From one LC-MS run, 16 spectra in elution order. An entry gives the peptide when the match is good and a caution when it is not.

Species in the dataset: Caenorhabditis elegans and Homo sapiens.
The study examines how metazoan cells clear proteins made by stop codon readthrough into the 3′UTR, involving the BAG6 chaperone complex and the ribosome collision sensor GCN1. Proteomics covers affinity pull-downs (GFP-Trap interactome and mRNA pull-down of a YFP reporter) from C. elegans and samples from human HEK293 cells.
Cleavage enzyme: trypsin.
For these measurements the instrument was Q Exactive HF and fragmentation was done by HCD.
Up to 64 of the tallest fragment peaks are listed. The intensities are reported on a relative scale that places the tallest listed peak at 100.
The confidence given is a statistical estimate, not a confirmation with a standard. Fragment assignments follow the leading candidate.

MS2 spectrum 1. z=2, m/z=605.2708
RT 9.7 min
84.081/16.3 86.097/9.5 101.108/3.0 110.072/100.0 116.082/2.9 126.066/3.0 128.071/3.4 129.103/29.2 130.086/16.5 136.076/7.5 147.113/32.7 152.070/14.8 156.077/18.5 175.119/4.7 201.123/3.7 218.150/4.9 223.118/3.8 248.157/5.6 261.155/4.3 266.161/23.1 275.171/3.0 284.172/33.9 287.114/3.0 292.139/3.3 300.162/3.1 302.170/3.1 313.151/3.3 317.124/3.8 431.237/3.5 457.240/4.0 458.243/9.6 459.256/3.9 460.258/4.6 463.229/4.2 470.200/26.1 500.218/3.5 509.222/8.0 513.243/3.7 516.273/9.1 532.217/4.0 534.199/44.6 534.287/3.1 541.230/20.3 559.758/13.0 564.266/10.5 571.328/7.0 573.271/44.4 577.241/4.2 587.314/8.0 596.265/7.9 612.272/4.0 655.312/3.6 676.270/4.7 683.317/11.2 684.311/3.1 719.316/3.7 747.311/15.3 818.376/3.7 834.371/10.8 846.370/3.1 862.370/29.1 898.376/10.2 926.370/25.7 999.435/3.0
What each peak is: none made
Match: no peptide assigned

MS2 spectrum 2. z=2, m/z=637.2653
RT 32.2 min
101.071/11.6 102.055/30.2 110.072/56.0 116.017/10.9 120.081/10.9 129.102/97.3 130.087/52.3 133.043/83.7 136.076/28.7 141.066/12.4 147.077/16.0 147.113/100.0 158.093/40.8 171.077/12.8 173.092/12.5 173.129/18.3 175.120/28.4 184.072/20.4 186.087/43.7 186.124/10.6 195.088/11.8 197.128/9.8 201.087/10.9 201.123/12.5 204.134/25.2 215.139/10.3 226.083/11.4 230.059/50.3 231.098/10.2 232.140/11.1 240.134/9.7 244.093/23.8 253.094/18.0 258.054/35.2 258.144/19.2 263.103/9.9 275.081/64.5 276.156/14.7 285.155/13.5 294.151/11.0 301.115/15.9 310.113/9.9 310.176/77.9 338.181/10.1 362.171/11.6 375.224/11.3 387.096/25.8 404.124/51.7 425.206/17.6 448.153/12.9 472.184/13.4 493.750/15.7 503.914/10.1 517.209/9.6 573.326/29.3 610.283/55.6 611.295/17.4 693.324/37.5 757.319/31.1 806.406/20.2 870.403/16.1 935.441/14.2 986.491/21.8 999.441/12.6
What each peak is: 147.113: y1, 310.176: y2, 425.206: y3, 610.283: y5, 757.319: y6, 870.403: y7, 999.441: y8, 275.081: b2, 404.124: b3, 517.209: b4, 129.102: y1-H2O, 130.087: y1-NH3, 693.324: y6-CH4SO, 806.406: y7-CH4SO, 935.441: y8-CH4SO, 258.054: b2-NH3, 387.096: b3-NH3, 133.043: a1, 158.093: internal GQ-CO, 186.087: internal GQ, 226.083: internal NE-H2O, 244.093: internal NE, 301.115: internal GQD, 448.153: internal M[Oxidation]GQD, 101.071: Imm-Q, 102.055: Imm-E, 136.076: Imm-Y
Match: C[Carbamidomethyl]NELM[Oxidation]GQDYK
How sure: 0.99
Molecular formula: C51H80N14O20S2 | Precursor mass error: +3.6 ppm | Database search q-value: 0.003 | Order not fixed by the main ion series: C1-N2, G6-Q7

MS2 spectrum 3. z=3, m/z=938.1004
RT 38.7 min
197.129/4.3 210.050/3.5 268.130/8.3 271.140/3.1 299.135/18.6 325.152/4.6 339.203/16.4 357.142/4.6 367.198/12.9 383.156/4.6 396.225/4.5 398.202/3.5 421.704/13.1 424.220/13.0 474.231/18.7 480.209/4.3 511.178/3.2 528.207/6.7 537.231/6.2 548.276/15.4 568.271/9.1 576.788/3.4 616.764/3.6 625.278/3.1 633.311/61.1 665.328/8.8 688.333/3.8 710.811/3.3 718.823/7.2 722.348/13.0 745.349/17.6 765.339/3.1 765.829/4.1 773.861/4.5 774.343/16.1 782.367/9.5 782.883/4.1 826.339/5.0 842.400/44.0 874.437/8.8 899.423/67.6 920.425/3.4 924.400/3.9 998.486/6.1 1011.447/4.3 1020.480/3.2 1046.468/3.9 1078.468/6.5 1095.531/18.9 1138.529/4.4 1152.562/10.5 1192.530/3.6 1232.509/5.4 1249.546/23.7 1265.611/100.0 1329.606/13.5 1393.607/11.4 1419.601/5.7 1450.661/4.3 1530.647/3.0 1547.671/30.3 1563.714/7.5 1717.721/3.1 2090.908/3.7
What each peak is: 474.231: y4, 745.349: y7, 842.400: y8, 421.704: y8(2+), 899.423: y9, 998.486: y10, 1095.531: y11, 548.276: y11(2+), 1152.562: y12, 576.788: y12(2+), 1265.611: y13, 633.311: y13(2+), 782.367: y16(2+), 2090.908: y22, 1138.529: y24(2+), 1329.606: y28(2+), 268.130: b3, 325.152: b4, 537.231: b6, 722.348: b8, 1078.468: b12, 1249.546: b14, 625.278: b14(2+), 1419.601: b16, 1547.671: b17, 774.343: b17(2+), 1717.721: b19, 568.271: y12-NH3(2+), 688.333: y14-H2O(2+), 773.861: y16-NH3(2+), 1232.509: b14-NH3, 616.764: b14-NH3(2+), 1530.647: b17-NH3, 765.339: b17-H2O(2+), 765.829: b17-NH3(2+), 197.129: internal PV, 299.135: internal P[Oxidation]GQ, 357.142: internal P[Oxidation]GAD, 367.198: internal P[Oxidation]GPV, 383.156: internal P[Oxidation]GPD, 398.202: internal PDGK, 424.220: internal P[Oxidation]GPVG, 480.209: internal PP[Oxidation]GPD, 528.207: internal P[Oxidation]GADGN
Match: GPP[Oxidation]GPDGKP[Oxidation]GADGNP[Oxidation]GQP[Oxidation]GPVGPP[Oxidation]GTP[Oxidation]GER
How sure: 0.75

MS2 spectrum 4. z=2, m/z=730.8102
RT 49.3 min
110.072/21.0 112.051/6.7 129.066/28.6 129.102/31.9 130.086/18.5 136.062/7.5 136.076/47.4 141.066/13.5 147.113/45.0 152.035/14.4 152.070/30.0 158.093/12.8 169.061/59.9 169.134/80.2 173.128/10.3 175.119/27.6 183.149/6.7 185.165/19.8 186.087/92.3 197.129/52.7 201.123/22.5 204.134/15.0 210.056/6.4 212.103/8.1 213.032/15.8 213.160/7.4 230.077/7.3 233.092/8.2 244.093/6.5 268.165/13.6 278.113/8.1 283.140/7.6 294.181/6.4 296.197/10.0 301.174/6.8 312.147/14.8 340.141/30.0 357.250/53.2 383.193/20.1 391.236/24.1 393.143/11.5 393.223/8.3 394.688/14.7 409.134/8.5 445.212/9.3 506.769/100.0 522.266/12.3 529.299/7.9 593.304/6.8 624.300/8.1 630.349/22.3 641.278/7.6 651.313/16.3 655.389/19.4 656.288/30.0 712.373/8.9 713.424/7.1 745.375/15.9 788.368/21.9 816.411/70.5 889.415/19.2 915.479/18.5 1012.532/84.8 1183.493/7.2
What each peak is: none made
Match: no reliable match

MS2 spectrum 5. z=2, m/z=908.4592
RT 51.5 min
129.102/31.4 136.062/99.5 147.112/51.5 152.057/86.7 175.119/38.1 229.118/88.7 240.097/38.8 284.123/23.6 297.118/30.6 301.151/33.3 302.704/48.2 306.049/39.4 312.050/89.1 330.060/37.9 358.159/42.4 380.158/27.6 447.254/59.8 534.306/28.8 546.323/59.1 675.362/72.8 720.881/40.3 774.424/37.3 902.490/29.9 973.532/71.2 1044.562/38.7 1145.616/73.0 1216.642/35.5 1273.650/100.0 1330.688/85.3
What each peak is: 147.112: y1, 447.254: y3, 546.323: y4, 675.362: y5, 774.424: y6, 902.490: y7, 973.532: y8, 1044.562: y9, 1145.616: y10, 1216.642: y11, 1273.650: y12, 1330.688: y13, 229.118: b2, 358.159: b3, 129.102: y1-H2O, 720.881: y14-H2O(2+), 301.151: internal NK[Carboxymethyl]
Match: LDEQGGATAAQVEVNK[Carboxymethyl]K
How sure: 0.75

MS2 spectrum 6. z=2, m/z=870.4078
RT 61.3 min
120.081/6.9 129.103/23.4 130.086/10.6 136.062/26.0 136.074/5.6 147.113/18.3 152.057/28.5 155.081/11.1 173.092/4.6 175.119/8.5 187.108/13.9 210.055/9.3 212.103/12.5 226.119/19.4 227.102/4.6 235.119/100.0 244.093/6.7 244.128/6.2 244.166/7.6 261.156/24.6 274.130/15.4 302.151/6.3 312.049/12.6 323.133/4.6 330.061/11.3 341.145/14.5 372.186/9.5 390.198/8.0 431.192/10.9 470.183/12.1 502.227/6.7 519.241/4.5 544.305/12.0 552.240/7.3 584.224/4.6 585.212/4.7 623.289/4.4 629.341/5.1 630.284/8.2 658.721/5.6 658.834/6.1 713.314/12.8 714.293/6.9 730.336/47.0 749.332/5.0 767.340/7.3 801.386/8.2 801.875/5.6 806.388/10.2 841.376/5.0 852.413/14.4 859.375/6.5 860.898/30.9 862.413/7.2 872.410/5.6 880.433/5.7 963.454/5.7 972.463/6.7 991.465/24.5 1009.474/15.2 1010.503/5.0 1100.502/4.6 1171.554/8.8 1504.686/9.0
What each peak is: 147.113: y1, 261.156: y2, 390.198: y3, 519.241: y4, 730.336: y6, 859.375: y7, 972.463: y8, 1171.554: y10, 1504.686: y13, 235.119: b2, 767.340: b7, 880.433: b8, 1009.474: b9, 129.103: y1-H2O, 130.086: y1-NH3, 244.128: y2-NH3, 372.186: y3-H2O, 713.314: y6-NH3, 841.376: y7-H2O, 274.130: b3-H2O, 749.332: b7-H2O, 862.413: b8-H2O, 991.465: b9-H2O, 860.898: precursor-H2O(2+), 155.081: internal PG, 212.103: internal PN, 227.102: internal EP, 244.093: internal NE, 302.151: internal PGF, 323.133: internal EPN-H2O, 341.145: internal EPN, 431.192: internal PGFE, 502.227: internal PGFEA, 630.284: internal PGFEAQ, 120.081: Imm-F
Match: HPGFEAQLEPNEENK as its M+1 isotope
How sure: 0.99
Molecular formula: C75H111N21O27 | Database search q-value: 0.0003 | Order not fixed by the main ion series: H1-P2, G3-E5, A6-Q7, P10-N11

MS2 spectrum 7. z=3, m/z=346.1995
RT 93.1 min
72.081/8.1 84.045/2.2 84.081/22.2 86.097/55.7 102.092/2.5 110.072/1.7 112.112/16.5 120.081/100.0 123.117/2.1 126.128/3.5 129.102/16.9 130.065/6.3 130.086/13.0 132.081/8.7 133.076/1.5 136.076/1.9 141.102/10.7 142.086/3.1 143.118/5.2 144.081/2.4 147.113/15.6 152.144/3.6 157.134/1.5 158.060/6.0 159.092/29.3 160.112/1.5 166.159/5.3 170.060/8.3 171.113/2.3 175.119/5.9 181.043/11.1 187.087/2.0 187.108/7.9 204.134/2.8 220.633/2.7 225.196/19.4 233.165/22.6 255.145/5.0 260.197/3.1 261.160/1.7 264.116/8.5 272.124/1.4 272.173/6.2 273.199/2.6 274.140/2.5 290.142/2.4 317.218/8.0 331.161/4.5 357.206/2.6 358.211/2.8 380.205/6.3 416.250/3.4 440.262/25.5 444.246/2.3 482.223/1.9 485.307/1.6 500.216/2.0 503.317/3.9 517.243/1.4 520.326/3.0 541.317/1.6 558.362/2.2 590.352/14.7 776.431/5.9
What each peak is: 147.113: y1, 260.197: y2, 317.218: y3, 503.317: y4, 590.352: y5, 776.431: y6, 261.160: b2, 129.102: y1-H2O, 130.086: y1-NH3, 485.307: y4-H2O, 380.205: y6-NH3(2+), 233.165: a2, 143.118: internal GI-CO, 171.113: internal GI, 274.140: internal SK[Carboxymethyl], 331.161: internal SK[Carboxymethyl]G, 444.246: internal SK[Carboxymethyl]GI, 517.243: internal WSK[Carboxymethyl]G, 84.081: Imm-K-NH3, 86.097: Imm-L/I, 120.081: Imm-F, 159.092: Imm-W
Match: FIWSK[Carboxymethyl]GIK
How sure: 0.75

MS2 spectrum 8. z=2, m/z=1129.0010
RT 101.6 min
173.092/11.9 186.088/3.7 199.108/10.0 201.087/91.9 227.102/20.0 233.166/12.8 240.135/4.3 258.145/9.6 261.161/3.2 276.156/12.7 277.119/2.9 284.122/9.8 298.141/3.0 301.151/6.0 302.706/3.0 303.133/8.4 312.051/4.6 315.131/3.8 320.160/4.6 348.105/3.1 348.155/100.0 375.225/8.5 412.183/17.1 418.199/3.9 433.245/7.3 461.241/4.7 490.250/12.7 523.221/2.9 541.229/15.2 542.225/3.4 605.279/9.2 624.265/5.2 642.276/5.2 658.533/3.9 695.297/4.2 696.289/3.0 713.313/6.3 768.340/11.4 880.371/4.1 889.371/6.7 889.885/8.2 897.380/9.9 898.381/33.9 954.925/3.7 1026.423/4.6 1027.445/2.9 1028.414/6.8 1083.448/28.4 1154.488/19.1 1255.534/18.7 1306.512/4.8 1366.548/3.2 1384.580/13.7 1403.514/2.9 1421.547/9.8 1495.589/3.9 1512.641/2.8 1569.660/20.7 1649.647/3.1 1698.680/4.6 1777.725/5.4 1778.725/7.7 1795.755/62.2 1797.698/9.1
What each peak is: 276.156: y2, 375.225: y3, 490.250: y4, 605.279: y5, 768.340: y6, 897.380: y7, 1026.423: y8, 1083.448: y9, 1154.488: y10, 1255.534: y11, 1384.580: y12, 1512.641: y13, 1569.660: y14, 1795.755: y16, 898.381: y16(2+), 954.925: y17(2+), 201.087: b2, 348.155: b3, 461.241: b4, 258.145: y2-H2O, 1777.725: y16-H2O, 1778.725: y16-NH3, 889.371: y16-H2O(2+), 173.092: a2, 320.160: a3, 433.245: a4, 186.088: internal GQ, 199.108: internal PE-CO, 227.102: internal PE, 233.166: internal FL-CO, 261.161: internal FL, 277.119: internal EF, 284.122: internal PEG, 315.131: internal EGQ, 412.183: internal PEGQ, 541.229: internal PEGQE, 642.276: internal PEGQET
Match: AEFLPEGQETAGEEYDDVEK as its M+1 isotope
How sure: 0.99
Molecular formula: C97H142N22O40 | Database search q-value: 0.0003 | Order not fixed by the main ion series: A1-E2, P5-E6, E19-K20

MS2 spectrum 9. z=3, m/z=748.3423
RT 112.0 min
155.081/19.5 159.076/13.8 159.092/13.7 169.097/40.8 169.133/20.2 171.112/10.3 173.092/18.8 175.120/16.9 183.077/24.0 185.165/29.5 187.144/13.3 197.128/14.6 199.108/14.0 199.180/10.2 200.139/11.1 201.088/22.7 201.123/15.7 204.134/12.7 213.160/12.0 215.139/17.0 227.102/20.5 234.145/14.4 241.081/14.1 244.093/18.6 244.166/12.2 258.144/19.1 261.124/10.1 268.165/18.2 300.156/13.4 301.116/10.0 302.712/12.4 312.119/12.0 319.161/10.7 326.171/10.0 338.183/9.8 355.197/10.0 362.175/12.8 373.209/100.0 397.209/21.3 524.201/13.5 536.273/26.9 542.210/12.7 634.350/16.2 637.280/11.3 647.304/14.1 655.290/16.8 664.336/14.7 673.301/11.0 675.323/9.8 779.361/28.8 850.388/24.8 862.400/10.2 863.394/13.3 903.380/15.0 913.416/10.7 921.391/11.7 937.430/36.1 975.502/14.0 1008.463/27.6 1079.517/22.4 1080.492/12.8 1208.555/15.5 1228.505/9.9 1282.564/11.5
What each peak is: 373.209: y3, 536.273: y4, 664.336: y5, 779.361: y6, 850.388: y7, 937.430: y8, 1008.463: y9, 1079.517: y10, 1208.555: y11, 201.088: b2, 673.301: b6, 921.391: b8, 258.144: y2-H2O, 355.197: y3-H2O, 647.304: y5-NH3, 183.077: b2-H2O, 312.119: b3-H2O, 542.210: b5-H2O, 655.290: b6-H2O, 903.380: b8-H2O, 173.092: a2, 159.076: internal AS, 187.144: internal TL-CO, 197.128: internal TL-H2O, 199.108: internal PE-CO, 215.139: internal TL, 227.102: internal PE, 244.093: internal DQ, 261.124: internal YP, 362.175: internal TLM[Oxidation]
Match: EAEETLM[Oxidation]TLEAASADQYPEK as its M+1 isotope
How sure: 0.99
Molecular formula: C94H148N22O39S | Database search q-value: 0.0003 | Order not fixed by the main ion series: E1-A2, E3-L6, M7-T8, P18-K20

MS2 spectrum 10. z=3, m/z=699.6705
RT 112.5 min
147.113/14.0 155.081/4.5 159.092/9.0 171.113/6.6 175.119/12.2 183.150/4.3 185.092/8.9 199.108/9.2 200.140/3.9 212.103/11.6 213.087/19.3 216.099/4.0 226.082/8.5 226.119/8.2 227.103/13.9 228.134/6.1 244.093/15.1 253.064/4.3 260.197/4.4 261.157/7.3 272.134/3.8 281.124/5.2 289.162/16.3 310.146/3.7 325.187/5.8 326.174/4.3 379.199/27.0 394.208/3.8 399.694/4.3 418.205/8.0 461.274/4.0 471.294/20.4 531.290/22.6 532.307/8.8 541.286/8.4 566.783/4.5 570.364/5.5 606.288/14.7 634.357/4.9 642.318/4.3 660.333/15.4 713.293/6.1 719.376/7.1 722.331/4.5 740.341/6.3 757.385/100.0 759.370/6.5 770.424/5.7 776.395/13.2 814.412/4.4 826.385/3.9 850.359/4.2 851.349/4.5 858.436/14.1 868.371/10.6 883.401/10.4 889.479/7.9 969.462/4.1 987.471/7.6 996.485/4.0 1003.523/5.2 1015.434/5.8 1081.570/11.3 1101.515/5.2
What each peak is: 175.119: y1, 289.162: y2, 418.205: y3, 531.290: y4, 660.333: y5, 757.385: y6, 379.199: y6(2+), 858.436: y7, 987.471: y8, 1101.515: y9, 326.174: b3, 713.293: b6, 826.385: b7, 883.401: b8, 996.485: b9, 272.134: y2-NH3, 642.318: y5-H2O, 969.462: y8-H2O, 183.150: a2, 171.113: internal IG, 185.092: internal PD-CO, 199.108: internal TP, 200.140: internal NI-CO, 213.087: internal PD, 216.099: internal NE-CO, 226.082: internal NE-H2O, 227.103: internal PE, 228.134: internal NI, 244.093: internal NE
Match: IPDP[Oxidation]C[Carbamidomethyl]NIGLNETPEIENR
How sure: 0.65
Other contenders: IP[Oxidation]DPC[Carbamidomethyl]NIGLNETPEIENR (prob. 0.10)

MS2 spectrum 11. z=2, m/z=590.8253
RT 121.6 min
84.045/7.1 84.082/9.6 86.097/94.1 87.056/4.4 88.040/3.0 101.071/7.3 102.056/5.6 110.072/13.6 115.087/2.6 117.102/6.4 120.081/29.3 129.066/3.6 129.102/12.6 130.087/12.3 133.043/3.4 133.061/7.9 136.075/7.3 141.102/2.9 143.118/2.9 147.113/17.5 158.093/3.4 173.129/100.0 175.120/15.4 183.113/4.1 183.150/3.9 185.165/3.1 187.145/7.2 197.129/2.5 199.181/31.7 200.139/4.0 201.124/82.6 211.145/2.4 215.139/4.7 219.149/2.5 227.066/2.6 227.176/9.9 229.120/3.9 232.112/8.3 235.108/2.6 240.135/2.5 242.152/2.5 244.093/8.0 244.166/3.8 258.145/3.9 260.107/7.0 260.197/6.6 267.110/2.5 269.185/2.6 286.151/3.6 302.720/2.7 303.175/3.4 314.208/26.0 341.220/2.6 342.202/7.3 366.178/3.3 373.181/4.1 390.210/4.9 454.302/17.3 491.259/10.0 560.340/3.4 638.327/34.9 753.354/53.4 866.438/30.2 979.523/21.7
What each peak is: 175.120: y1, 303.175: y3, 390.210: y4, 491.259: y5, 638.327: y6, 753.354: y7, 866.438: y8, 979.523: y9, 201.124: b2, 314.208: b3, 158.093: y1-NH3, 286.151: y3-NH3, 373.181: y4-NH3, 183.113: b2-H2O, 173.129: a2, 101.071: internal GA-CO, 129.066: internal GA, 199.181: internal IL-CO, 227.176: internal IL, 229.120: internal ID, 342.202: internal LID, 86.097: Imm-L/I, 88.040: Imm-D, 120.081: Imm-F
Match: SILIDFTSGAR as its M+1 isotope
How sure: 0.99
Molecular formula: C52H86N14O17 | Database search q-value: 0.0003 | Order not fixed by the main ion series: S1-I2, G9-A10

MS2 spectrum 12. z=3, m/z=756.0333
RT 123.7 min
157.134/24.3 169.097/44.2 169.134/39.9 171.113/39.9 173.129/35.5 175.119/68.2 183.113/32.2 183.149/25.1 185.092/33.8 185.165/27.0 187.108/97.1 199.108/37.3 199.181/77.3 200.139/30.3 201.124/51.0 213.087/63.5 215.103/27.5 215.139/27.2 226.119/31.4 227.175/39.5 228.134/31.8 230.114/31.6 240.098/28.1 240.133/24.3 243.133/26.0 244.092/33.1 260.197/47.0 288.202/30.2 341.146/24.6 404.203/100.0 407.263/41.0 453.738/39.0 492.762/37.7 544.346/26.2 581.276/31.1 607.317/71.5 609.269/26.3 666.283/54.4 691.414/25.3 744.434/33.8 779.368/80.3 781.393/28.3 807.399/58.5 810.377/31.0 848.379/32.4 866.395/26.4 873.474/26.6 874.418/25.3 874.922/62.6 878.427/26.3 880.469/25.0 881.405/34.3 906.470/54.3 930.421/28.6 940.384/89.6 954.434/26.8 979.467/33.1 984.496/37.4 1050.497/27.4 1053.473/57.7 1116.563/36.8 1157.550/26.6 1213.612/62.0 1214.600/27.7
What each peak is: 260.197: y2, 407.263: y3, 744.434: y6, 873.474: y7, 1116.563: y9, 1213.612: y10, 607.317: y10(2+), 215.103: b2, 940.384: b8, 1053.473: b9, 930.421: b16(2+), 984.496: y8-NH3, 492.762: y8-NH3(2+), 187.108: a2, 341.146: internal PDQ
Match: DVEQ[Deamidated]HGIC[Carbamidomethyl]LPDQESHLFLK
How sure: 0.15
Other contenders: DVEQHGIC[Carbamidomethyl]LPDQESHLFLK as its M+1 isotope (prob. 0.15)

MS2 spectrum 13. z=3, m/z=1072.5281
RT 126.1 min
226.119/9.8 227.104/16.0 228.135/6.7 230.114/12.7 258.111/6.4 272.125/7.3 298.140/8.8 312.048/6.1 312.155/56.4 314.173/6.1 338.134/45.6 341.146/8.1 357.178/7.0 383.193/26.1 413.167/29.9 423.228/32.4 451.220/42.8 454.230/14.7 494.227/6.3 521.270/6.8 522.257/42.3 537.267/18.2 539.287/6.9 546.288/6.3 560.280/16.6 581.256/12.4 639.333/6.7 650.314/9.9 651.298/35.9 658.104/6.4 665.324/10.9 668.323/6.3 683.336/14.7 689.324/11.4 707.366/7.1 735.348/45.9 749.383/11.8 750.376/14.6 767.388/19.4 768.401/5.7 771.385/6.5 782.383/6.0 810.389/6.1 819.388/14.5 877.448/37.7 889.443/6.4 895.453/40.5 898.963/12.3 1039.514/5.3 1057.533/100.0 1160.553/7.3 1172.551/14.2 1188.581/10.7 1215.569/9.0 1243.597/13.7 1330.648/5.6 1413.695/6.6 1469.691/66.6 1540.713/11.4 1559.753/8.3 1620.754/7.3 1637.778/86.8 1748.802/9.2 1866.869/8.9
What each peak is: 423.228: y3, 560.280: y4, 689.324: y5, 889.443: y7, 1057.533: y9, 1172.551: y10, 1243.597: y11, 1469.691: y13, 735.348: y13(2+), 1540.713: y14, 1637.778: y15, 819.388: y15(2+), 1866.869: y17, 1160.553: y22(2+), 226.119: b2, 539.287: b5, 668.323: b6, 767.388: b7, 895.453: b8, 1039.514: y9-H2O, 1620.754: y15-NH3, 810.389: y15-H2O(2+), 1748.802: y16-NH3, 1215.569: y23-H2O(2+), 338.134: b3-NH3, 451.220: b4-NH3, 521.270: b5-H2O, 522.257: b5-NH3, 650.314: b6-H2O, 651.298: b6-NH3, 749.383: b7-H2O, 750.376: b7-NH3, 877.448: b8-H2O, 1188.581: b11-H2O, 1330.648: b13-H2O, 1559.753: b15-H2O, 227.104: internal PE, 228.135: internal VQ, 230.114: internal TQ, 298.140: internal APE, 312.155: internal PVD, 314.173: internal ELA, 357.178: internal EVQ, 383.193: internal PVDA, 413.167: internal PEAD, 454.230: internal EVQP, 581.256: internal PAPEAD, 639.333: internal PELAEV
Match: QPELAEVQPVDAATQPAPEADPASIEHFEK as its M+1 isotope
How sure: 0.99
Molecular formula: C141H216N36O50 | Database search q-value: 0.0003 | Order not fixed by the main ion series: Q1-P2, E3-A5, P9-A13, T14-Q15, P18-E19, P22-A23, S24-I25, F28-K30

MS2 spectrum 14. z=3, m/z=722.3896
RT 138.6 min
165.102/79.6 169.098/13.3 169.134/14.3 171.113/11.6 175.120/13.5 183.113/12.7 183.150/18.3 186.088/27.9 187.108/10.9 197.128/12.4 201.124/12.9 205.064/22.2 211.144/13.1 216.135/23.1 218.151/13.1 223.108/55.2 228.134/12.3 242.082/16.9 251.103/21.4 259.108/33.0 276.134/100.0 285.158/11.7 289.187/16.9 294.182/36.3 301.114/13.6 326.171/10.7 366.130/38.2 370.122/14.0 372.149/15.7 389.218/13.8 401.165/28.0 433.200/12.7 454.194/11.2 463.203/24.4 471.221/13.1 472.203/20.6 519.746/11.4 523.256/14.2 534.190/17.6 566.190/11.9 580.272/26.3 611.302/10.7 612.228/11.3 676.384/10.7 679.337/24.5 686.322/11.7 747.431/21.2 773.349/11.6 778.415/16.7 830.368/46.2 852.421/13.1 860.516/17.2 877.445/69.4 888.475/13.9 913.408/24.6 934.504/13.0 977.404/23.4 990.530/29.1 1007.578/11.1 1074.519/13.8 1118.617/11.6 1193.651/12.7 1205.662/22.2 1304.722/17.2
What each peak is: 218.151: y2, 289.187: y3, 679.337: y6, 877.445: y8, 990.530: y9, 1118.617: y10, 1205.662: y11, 1304.722: y12, 276.134: b2, 389.218: b3, 201.124: y2-NH3, 259.108: b2-NH3, 301.114: internal NAD, 372.149: internal ANAD
Match: FQLANADVVSKLPTNFEAAK as its M+2 isotope
How sure: 0.98
Molecular formula: C98H155N25O30 | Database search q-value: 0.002 | Order not fixed by the main ion series: F1-Q2, A4-V8, P13-T14, N15-E17, A19-K20

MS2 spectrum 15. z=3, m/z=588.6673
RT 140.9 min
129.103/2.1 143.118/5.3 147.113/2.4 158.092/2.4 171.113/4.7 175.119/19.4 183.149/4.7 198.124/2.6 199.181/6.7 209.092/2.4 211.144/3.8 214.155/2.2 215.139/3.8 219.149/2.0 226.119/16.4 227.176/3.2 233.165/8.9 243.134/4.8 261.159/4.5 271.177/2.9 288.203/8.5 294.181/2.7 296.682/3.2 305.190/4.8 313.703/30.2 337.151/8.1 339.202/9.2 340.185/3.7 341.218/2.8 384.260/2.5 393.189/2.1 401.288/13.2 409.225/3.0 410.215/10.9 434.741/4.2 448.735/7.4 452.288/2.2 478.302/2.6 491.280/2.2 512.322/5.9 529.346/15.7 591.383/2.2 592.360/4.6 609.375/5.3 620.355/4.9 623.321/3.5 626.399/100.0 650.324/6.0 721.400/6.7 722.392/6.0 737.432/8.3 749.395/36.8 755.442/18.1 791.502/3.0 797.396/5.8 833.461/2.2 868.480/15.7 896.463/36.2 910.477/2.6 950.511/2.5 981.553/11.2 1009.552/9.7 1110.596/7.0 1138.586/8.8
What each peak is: 175.119: y1, 288.203: y2, 401.288: y3, 529.346: y4, 626.399: y5, 313.703: y5(2+), 755.442: y6, 410.215: b4, 620.355: b6, 749.395: b7, 896.463: b8, 448.735: b8(2+), 1009.552: b9, 1138.586: b10, 158.092: y1-NH3, 271.177: y2-NH3, 384.260: y3-NH3, 512.322: y4-NH3, 609.375: y5-NH3, 305.190: y5-NH3(2+), 737.432: y6-H2O, 393.189: b4-NH3, 226.119: a3, 592.360: a6, 721.400: a7, 981.553: a9, 1110.596: a10, 183.149: internal PL-CO, 199.181: internal IL-CO, 211.144: internal PL, 215.139: internal LE-CO, 227.176: internal IL, 233.165: internal FL-CO, 243.134: internal LE, 261.159: internal FL, 339.202: internal PQI, 340.185: internal PLE, 452.288: internal PQIL
Match: VN[Ammonia-loss]GRPLEFLEPQILR
How sure: 0.70

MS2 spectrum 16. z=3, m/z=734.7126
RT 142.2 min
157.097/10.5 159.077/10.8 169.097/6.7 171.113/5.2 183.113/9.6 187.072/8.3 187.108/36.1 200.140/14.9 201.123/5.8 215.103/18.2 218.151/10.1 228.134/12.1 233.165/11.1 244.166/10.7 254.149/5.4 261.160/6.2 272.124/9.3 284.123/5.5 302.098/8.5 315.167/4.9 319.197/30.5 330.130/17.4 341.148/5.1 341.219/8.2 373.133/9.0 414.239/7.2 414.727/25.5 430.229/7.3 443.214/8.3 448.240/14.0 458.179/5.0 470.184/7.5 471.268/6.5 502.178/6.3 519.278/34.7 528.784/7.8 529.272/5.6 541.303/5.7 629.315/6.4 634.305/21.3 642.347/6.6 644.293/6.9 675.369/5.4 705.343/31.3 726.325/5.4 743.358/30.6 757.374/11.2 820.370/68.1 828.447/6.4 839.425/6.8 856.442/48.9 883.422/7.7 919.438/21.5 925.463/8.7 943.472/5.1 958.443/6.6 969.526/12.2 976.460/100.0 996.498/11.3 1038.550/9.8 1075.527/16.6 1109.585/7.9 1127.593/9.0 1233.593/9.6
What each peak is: 218.151: y2, 319.197: y3, 448.240: y4, 519.278: y5, 634.305: y6, 705.343: y7, 820.370: y8, 919.438: y9, 976.460: y10, 1075.527: y11, 1233.593: y13, 215.103: b2, 330.130: b3, 443.214: b4, 629.315: b5, 743.358: b6, 856.442: b7, 969.526: b8, 528.784: b9(2+), 1127.593: b10, 642.347: b12(2+), 200.140: y2-H2O, 201.123: y2-NH3, 430.229: y4-H2O, 958.443: y10-H2O, 726.325: b6-NH3, 1038.550: b9-H2O, 1109.585: b10-H2O, 187.108: a2, 828.447: a7, 157.097: internal VG, 159.077: internal SA, 171.113: internal AV, 187.072: internal DA, 228.134: internal NI, 272.124: internal GVD, 302.098: internal DAD, 315.167: internal SAVG, 341.219: internal NIL, 414.239: internal LK[Carboxymethyl]N
Match: VDDLK[Carboxymethyl]NILSAVGVDADAETAK
How sure: 0.75